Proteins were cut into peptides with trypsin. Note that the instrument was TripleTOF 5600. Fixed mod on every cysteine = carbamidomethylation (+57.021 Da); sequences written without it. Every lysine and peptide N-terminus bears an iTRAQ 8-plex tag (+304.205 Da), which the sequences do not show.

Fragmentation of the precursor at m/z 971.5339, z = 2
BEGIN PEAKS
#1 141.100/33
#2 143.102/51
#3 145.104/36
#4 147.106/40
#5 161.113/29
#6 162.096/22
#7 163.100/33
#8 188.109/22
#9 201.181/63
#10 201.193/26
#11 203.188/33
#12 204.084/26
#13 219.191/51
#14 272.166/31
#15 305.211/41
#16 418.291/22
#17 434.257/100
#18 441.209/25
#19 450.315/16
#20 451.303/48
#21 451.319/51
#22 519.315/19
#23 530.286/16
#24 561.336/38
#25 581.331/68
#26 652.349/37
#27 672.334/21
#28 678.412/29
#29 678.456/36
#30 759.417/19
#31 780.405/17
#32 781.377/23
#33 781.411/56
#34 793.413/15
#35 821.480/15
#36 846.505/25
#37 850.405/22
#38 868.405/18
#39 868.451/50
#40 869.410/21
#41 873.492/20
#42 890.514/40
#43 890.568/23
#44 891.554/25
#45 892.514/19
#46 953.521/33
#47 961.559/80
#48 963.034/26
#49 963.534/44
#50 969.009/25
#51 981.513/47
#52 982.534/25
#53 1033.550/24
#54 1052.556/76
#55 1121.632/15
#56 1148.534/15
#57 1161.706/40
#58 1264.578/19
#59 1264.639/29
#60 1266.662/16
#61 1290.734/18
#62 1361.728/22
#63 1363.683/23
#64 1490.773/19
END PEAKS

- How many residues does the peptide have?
  Residue count: 12.

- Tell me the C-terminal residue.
  Lysine [K].

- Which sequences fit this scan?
  EFAESLAPDVQK
Confidence in the match: very strong
Alternative assignments: none

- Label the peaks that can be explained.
    451.32 y1+
  678.46 y3+
  890.51 y5+
  961.56 y6+
  1290.73 y9+
  434.26 b1+
  581.33 b2+
  652.35 b3+
  781.41 b4+
  868.45 b5+
  981.51 b6+
  1052.56 b7+
  1264.64 b9+
  1363.68 b10+
  873.49 y5-NH3+
  953.52 a6+
  963.03 precursor-NH3++
  305.21 whole tag
  963.53 precursor-NH3++ M+1

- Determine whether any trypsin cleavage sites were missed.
  None present.

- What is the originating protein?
  AP-2 complex subunit alpha (Ahy_A08g039418, A0A445BW90), residues 138 to 149 (shared; other genes: 1).

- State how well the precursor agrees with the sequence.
  m/z (calc) = 971.5407; error = -7.0 ppm.

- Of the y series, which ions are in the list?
  y1, y3, y5, y6 and y9.